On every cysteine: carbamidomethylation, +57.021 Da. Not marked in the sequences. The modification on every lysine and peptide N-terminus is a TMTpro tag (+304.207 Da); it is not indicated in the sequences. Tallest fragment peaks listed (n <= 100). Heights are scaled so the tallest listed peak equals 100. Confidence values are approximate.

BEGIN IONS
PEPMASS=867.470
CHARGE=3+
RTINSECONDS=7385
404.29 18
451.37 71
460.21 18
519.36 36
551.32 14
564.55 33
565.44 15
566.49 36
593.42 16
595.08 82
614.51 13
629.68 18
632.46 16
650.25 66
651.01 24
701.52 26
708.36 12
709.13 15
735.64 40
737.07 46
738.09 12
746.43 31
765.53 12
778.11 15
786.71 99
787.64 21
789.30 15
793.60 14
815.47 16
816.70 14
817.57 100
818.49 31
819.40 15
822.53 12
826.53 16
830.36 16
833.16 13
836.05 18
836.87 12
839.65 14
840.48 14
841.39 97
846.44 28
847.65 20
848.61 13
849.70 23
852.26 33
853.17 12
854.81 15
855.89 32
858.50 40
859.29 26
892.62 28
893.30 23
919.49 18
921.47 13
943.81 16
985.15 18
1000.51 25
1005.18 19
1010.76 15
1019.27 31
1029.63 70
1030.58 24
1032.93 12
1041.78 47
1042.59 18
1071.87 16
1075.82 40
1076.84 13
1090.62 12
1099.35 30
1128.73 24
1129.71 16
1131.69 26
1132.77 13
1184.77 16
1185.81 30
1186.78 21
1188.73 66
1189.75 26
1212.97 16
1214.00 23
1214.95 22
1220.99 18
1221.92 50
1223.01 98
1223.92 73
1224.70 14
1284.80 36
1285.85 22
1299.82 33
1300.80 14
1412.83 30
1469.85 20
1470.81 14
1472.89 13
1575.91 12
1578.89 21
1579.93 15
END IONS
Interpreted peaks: 451.37 = y1 +K, 564.55 = y2 +L, 701.52 = y3 +H, 1131.69 = y6 +PDW[Dioxidation], 566.49 = y6^2, 1188.73 = y7 +G, 1472.89 = y10 +GVQ, 737.07 = y10^2, 786.71 = y11^2 +V, 892.62 = y13^2 +PD, 985.15 = y15^2 +NA, 1041.78 = y16^2 +I, 1099.35 = y17^2 +D, 404.29 = b1 +V, 519.36 = b2 +D, 632.46 = b3 +I, 746.43 = b4 +N, 817.57 = b5 +A, 1029.63 = b7 +PD, 1128.73 = b8 +V, 1185.81 = b9 +G, 593.42 = b9^2, 1284.80 = b10 +V, 1412.83 = b11 +Q, 1469.85 = b12 +G, 735.64 = b12^2, 841.39 = b14^2 +PD, 1019.27 = b16^2 +W[Dioxidation]H, 1075.82 = b17^2 +L, 565.44 = y2 isotope, 818.49 = b5 isotope, 1030.58 = b7 isotope, 1129.71 = b8 isotope, 1132.77 = y6 isotope, 1186.78 = b9 isotope, 1189.75 = y7 isotope, 1285.85 = b10 isotope, 1470.81 = b12 isotope
Ranking:
#1 VDINAPDVGVQGPDW[Dioxidation]HLK (confidence 0.90)
PTMs: dioxidation on W15 | Formula: C104[13C]14H184N26[15N]4O35 | Share of listed intensity explained: 49% | Cleavages seen: 15 of 17 | From protein: Neuroblast differentiation-associated protein AHNAK (AHNAK, Q09666) | Residues: 2620-2637 | Organism: Homo sapiens | Measured neutral mass: 2599.388 Da

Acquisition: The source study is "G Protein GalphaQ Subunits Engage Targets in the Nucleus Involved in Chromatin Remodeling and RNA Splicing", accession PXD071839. Species of origin: Homo sapiens. Proximity labeling screen to identify signaling partners of the G protein alpha subunit Galphaq in HEK293A cells using TurboID fused to wild-type or constitutively active (Q209L) Galphaq, with a plasma membrane-targeted TurboID-CaaX as a non-specific control, each in triplicate. Biotinylated proteins were captured by streptavidin and quantified by TMT10plex multiplexed LC-MS/MS. Conditions of this sample: strain: HEK293A; material: cells; extract: streptavidin pulldown of biotinylated proteins; multiplexed conditions: Galphaq(Q209L)-TurboID, Galphaq(wild type)-TurboID, TurboID-CaaX control. Enzyme: trypsin. Peptides were fragmented with CID and the spectra were recorded on Orbitrap Fusion. Expect fragment mass errors of up to 0.5 m/z.